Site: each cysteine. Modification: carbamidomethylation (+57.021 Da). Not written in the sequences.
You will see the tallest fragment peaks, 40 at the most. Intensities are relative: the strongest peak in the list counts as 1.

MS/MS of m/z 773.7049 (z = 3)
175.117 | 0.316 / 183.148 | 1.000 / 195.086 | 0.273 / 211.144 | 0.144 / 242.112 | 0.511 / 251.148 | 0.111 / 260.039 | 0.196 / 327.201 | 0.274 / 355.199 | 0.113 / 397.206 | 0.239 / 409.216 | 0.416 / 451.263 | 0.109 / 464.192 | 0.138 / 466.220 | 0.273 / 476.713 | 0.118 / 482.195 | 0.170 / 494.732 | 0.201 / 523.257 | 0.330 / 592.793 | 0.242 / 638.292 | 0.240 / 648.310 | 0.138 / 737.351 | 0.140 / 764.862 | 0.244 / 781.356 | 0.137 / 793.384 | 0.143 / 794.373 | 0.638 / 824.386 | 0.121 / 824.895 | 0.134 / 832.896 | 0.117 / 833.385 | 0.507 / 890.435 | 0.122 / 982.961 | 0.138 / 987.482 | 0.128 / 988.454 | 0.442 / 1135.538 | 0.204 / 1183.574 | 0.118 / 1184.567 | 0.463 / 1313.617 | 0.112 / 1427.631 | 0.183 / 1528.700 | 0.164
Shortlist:
- SGPIADIHTNEPVGHGVN(deam)NSFR (50%)
- SGPIADIHTNEPVGHGVNN(deam)SFR (50%)
Taxon: Nitrospira moscoviensis
Observed mass: 2318.093 Da
Annotated peaks (top candidate): 175.117 is y1; 183.148 is internal PI-CO; 195.086 is internal GH; 211.144 is internal PI; 242.112 is b3; 251.148 is internal IH; 327.201 is a4; 355.199 is b4; 397.206 is internal PIAD; 409.216 is y3; 466.220 is y8^2; 482.195 is internal HTNE; 494.732 is y9^2; 523.257 is y4; 592.793 is y11^2; 638.292 is y5; 648.310 is y12-H2O^2; 737.351 is y6; 764.862 is y14^2; 794.373 is y7; 824.386 is y15-H2O^2; 824.895 is y15-H2O^2 isotope; 832.896 is b17-NH3^2; 833.385 is y15^2; 982.961 is y18^2; 988.454 is y9; 1135.538 is b11; 1184.567 is y11; 1313.617 is y12; 1427.631 is y13; 1528.700 is y14

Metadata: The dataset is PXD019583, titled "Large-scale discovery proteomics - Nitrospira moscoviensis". The sample originates from Nitrospira moscoviensis. Sample conditions: run type: fraction series; strain: M-1; genome: NZ_CP011801.1; material: cells; medium: NOB mineral salts medium with nitrite; setting: membrane bioreactor, steady state; extract: soluble protein fraction, high pH reversed-phase fractionated; fraction: high pH fraction 4. The protease here was trypsin. Analysis was carried out on Q Exactive.